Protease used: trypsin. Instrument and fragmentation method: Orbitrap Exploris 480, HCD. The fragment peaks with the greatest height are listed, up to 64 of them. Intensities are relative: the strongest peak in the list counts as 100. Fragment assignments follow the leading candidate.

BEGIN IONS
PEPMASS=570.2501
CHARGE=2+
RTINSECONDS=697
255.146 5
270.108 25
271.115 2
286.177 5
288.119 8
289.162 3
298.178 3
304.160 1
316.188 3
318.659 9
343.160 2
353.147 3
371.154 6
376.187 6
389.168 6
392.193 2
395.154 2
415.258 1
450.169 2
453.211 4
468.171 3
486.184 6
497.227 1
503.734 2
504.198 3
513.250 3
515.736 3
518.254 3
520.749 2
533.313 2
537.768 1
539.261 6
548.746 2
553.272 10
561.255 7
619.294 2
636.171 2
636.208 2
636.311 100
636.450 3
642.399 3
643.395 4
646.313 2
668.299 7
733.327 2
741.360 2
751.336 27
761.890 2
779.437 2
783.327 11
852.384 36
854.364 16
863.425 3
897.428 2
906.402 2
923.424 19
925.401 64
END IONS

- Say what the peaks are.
  y(3) = 289.162, y(5) = 539.261, y(6) = 636.311, y(6)^2 = 318.659, y(7) = 751.336, y(8) = 852.384, y(9) = 923.424, b(3) = 288.119, b(4) = 389.168, b(5) = 504.198, y(7)-18 = 733.327, y(9)-17 = 906.402, y(9)-18^2 = 453.211, y(10)-18^2 = 503.734, b(3)-18 = 270.108, b(4)-18 = 371.154, b(5)-18 = 486.184, precursor-18^2 = 561.255

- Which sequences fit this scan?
  N[Deamidated]TATDPYSGGR (confidence 98%)

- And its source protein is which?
  2-oxoisovalerate dehydrogenase subunit alpha (MXAN_4564, Q1D3P1), residues 105 to 115.

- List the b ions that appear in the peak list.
  b3, b4 and b5.